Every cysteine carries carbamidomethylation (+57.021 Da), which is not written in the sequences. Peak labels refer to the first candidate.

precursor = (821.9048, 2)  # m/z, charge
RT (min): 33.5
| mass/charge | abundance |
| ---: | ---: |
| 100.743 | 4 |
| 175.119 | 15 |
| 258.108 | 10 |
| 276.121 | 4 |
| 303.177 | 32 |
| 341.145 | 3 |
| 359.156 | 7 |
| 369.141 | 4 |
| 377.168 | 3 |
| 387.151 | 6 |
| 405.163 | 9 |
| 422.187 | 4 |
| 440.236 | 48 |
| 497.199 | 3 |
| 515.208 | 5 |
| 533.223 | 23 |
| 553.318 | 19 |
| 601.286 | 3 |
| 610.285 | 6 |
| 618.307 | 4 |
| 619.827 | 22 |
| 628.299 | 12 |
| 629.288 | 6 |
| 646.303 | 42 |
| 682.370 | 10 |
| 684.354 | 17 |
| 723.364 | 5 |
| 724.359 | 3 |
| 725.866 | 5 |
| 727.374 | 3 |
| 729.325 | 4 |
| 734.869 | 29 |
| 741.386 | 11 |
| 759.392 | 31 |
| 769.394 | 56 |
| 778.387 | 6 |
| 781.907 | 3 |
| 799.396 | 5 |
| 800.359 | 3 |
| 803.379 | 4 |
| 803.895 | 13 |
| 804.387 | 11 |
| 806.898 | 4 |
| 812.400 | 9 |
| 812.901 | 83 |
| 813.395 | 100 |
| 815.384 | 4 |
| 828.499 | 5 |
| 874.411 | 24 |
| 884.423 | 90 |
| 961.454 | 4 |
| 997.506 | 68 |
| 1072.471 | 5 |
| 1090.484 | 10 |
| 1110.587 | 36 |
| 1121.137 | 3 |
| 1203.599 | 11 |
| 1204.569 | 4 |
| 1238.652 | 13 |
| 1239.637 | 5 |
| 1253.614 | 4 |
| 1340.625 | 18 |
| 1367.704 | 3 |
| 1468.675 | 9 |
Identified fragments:
175.119 → y1
303.177 → y2
440.236 → y3
553.318 → y4
682.370 → y5
769.394 → y6
884.423 → y7
997.506 → y8
1110.587 → y9
1238.652 → y10
619.827 → y10^2
1367.704 → y11
684.354 → y11^2
734.869 → y12^2
778.387 → y13^2
276.121 → b3
405.163 → b4
533.223 → b5
646.303 → b6
759.392 → b7
874.411 → b8
961.454 → b9
1090.484 → b10
1340.625 → b12
1468.675 → b13
725.866 → y12-H2O^2
258.108 → b3-H2O
387.151 → b4-H2O
515.208 → b5-H2O
628.299 → b6-H2O
629.288 → b6-NH3
741.386 → b7-H2O
1072.471 → b10-H2O
377.168 → a4
618.307 → a6
812.901 → precursor-H2O^2
813.395 → precursor-NH3^2
341.145 → internal-TEQ-H2O
359.156 → internal-TEQ
Best hit: SSTEQLIDSEIHQR - high
Mods: none
Elemental formula: C67H111N21O27
Calculated mass: 1641.7958 Da
Matched intensity: 88%
Bonds covered: 13 of 13
Neutral mass: 1641.795 Da
Order not shown by the fragments: none

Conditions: Sample conditions: run type: standard. Peptide fragmentation: HCD. The sample consists of synthetic peptides.